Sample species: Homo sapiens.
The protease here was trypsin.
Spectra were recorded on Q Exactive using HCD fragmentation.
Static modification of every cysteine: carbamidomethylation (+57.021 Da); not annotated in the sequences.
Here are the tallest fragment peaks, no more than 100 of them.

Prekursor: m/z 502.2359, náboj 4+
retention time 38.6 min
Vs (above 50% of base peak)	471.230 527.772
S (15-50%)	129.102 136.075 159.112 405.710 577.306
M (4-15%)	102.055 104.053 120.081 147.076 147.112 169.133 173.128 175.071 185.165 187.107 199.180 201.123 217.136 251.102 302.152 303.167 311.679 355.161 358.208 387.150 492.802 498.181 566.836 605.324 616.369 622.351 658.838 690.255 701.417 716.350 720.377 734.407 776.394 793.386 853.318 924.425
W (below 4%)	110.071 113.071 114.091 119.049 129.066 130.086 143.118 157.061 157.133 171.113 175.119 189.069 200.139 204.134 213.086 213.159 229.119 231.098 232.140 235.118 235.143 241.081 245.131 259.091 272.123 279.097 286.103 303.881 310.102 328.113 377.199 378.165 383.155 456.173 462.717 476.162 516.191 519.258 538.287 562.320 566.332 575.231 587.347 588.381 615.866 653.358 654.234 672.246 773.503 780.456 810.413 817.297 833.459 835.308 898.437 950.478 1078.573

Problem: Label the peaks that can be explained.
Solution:
* 175.119 = y1 +R
* 232.140 = y2 +G
* 130.086 = y3^3 +R
* 622.351 = y5 +PH
* 311.679 = y5^2
* 377.199 = y6^2 +M
* 810.413 = y7 +G
* 405.710 = y7^2
* 471.230 = y8^2 +M
* 527.772 = y9^2 +I
* 577.306 = y10^2 +V
* 658.838 = y11^2 +Y
* 716.350 = y12^2 +D
* 175.071 = b2 +SS
* 476.162 = b5 +EN[+0.9840]G
* 575.231 = b6 +V
* 690.255 = b7 +D
* 853.318 = b8 +Y
* 605.324 = y5-17
* 303.167 = y5-17^2
* 793.386 = y7-17
* 924.425 = y8-17
* 462.717 = y8-17^2
* 519.258 = y9-17^2
* 157.061 = b2-18
* 286.103 = b3-18
* 672.246 = b7-18
* 835.308 = b8-18
* 147.076 = a2
* 185.165 = VI-28 internal
* 189.069 = MG internal
* 213.159 = VI internal
* 217.136 = IM-28 internal
* 235.118 = PH internal
* 245.131 = IM internal
* 251.102 = DY-28 internal
* 272.123 = N[+0.9840]GV internal
* 279.097 = DY internal
* 302.152 = IMG internal
* 378.165 = VDY internal
* 387.150 = N[+0.9840]GVD internal
* 102.055 = E immonium
* 104.053 = M immonium
* 110.071 = H immonium
* 136.075 = Y immonium

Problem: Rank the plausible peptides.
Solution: SSEN[+0.9840]GVDYVIMGMPHRGR
Estimated confidence: good